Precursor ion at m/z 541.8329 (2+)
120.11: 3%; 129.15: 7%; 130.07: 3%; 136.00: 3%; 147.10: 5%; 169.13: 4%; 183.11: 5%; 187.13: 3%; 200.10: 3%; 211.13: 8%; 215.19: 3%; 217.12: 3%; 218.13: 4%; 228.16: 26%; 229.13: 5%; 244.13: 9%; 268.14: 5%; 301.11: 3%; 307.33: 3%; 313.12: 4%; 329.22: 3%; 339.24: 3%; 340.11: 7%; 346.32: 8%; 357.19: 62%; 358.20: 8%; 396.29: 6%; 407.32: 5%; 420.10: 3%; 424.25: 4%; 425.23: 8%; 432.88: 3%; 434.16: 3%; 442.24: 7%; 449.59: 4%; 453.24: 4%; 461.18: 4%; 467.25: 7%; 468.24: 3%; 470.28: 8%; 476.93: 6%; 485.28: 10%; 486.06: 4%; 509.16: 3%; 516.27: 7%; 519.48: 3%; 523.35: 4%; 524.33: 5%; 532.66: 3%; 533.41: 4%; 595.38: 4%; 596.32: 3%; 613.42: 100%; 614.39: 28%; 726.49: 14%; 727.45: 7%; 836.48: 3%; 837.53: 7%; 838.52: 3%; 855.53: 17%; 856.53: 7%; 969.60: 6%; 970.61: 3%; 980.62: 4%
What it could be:
1. LNEIPGIKAK: almost certain, 99%
Calculated monoisotopic mass: 1081.6495 Da | Explained intensity: 68% | Backbone bonds with an ion: 8 of 9 | From protein: Iron-only hydrogenase system regulator (Ccel_3345, B8I1J9) | Location: 70-79 | Order not fixed by the main ion series: G6-I7
Ion assignments: 129.15 = y1-H2O+ | 147.10 = y1+ | 211.13 = b2-NH3+ | 218.13 = y2+ | 228.16 = b2+ | 339.24 = b3-H2O+ | 340.11 = b3-NH3+ | 346.32 = y3+ | 357.19 = b3+ | 358.20 = b3+ iso1 | 453.24 = b4-NH3+ | 470.28 = b4+ | 485.28 = y9++ | 516.27 = y5+ | 595.38 = y6-H2O+ | 613.42 = y6+ | 614.39 = y6+ iso1 | 726.49 = y7+ | 727.45 = y7+ iso1 | 855.53 = y8+ | 856.53 = y8+ iso1 | 969.60 = y9+ | 970.61 = y9+ iso1

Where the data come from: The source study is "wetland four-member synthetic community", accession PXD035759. Recorded for this sample: organism: Ruminiclostridium cellulolyticum + Desulfovibrio vulgaris + Methanospirillum hungatei + Methanosaeta concilii; strain: H10 + Hildenborough + JF-1 + GP6; material: cells (quad-culture cell pellet); medium: modified VM medium with 10 g/L cellulose. Protease: trypsin. The spectra come from LTQ Orbitrap Elite, and fragmentation was by HCD. Fragments were measured at unit resolution, so match them within 0.5 m/z.